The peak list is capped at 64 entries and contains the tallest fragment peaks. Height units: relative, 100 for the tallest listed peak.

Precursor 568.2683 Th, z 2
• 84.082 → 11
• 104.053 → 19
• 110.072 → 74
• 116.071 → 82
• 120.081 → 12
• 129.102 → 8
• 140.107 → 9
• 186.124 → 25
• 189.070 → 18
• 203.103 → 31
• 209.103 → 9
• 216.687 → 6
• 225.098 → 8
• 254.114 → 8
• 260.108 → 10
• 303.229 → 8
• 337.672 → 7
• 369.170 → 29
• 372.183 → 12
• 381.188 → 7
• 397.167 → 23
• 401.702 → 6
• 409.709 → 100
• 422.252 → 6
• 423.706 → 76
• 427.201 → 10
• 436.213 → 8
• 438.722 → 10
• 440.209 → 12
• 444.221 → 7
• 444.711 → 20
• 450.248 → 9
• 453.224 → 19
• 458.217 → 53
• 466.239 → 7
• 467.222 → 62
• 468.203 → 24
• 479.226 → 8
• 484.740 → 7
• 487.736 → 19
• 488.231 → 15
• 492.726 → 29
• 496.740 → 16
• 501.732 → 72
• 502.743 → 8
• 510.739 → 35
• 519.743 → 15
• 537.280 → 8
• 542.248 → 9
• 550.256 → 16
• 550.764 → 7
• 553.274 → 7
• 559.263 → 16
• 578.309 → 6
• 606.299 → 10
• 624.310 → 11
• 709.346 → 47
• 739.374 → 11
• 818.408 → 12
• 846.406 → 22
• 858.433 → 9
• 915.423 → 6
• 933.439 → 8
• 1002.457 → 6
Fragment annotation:
116.071	y1
203.103	y2
739.374	y7
438.722	y8++
189.070	b2
260.108	b3
397.167	b4
468.203	b5
709.346	b7
846.406	b8
423.706	b8++
933.439	b9
467.222	b9++
510.739	b10++
254.114	b6-H2O++
915.423	b9-H2O
458.217	b9-H2O++
1002.457	b10-H2O
501.732	b10-H2O++
369.170	a4
440.209	a5
818.408	a8
559.263	parent-H2O++
209.103	AH internal
225.098	HS internal
450.248	HAGK(prop) internal
466.239	GK(prop)HS internal
104.053	Imm-M
110.072	Imm-H
Ranking:
1. MGAHAGK(prop)HSSP (90%)
Formula: C47H74N16O15S | Calculated monoisotopic mass: 1134.5240 Da | Error: -1.7 ppm | Bond coverage: 8 of 10 | Protein's organism: Homo sapiens | Residues the ladder does not order: M1-G2, G6-K7

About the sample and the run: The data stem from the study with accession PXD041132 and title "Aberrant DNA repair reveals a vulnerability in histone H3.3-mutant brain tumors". The origin of the sample is Homo sapiens. Recorded for this sample: strain: U2OS; material: cells (histone gel bands from total extract). The digesting enzyme was trypsin. Spectra were recorded on Q Exactive HF using HCD fragmentation.